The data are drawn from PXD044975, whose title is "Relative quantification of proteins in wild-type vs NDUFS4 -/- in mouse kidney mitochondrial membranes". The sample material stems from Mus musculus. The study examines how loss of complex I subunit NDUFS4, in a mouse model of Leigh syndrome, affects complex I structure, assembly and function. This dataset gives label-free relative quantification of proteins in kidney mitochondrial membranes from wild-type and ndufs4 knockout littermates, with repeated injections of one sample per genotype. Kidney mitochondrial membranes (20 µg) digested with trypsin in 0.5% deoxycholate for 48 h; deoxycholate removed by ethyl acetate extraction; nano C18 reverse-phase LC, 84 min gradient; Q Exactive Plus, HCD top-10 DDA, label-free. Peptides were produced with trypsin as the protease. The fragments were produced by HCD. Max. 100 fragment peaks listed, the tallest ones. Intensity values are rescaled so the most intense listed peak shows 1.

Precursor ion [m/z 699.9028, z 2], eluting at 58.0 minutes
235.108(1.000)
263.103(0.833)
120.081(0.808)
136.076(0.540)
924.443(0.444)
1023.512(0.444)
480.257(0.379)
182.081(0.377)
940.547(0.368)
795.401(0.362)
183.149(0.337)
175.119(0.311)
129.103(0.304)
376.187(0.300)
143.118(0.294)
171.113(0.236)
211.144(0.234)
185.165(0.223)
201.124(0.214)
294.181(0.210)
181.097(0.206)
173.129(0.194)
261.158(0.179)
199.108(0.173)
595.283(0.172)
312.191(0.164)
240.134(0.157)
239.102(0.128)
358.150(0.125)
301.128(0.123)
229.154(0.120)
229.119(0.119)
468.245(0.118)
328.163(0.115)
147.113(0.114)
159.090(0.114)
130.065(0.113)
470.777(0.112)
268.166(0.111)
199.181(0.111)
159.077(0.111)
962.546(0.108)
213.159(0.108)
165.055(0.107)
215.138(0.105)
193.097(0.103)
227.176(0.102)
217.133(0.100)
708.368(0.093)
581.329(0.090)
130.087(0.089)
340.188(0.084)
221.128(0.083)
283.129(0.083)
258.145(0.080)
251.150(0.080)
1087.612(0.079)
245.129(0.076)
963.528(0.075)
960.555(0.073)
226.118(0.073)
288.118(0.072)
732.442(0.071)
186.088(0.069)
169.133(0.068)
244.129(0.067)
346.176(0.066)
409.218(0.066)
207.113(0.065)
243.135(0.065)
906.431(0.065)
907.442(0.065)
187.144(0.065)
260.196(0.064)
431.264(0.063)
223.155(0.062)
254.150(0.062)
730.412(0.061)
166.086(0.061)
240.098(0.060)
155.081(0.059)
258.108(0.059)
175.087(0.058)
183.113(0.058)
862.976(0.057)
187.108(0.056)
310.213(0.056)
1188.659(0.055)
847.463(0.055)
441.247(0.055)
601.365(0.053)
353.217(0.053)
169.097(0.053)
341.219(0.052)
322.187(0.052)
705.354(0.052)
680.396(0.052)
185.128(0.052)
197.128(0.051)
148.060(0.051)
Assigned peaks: 147.113 [y1] | 261.158 [y2] | 601.365 [y5] | 730.412 [y6] | 940.547 [y8] | 470.777 [y8²⁺] | 1087.612 [y9] | 1188.659 [y10] | 211.144 [b2] | 312.191 [b3] | 129.103 [y1-H2O] | 130.087 [y1-NH3] | 244.129 [y2-NH3] | 294.181 [b3-H2O] | 441.247 [b4-H2O] | 183.149 [a2] | 120.081 [imm. F]
Assignment: LPTFPLEQLVNK
Probability correct: 99%
Modifications: none | Elemental formula: C66H107N15O18 | Theoretical neutral mass: 1397.7919 Da | Error: -0.6 ppm | Bond coverage: 7 of 11 | From protein: Villin-1 (Vil1, Q62468) | Species: Mus musculus | Precursor neutral mass: 1397.791 Da | Cleavage: one end was not made by the enzyme | Order not shown by the fragments: L1-P2, P5-L6, Q8-V10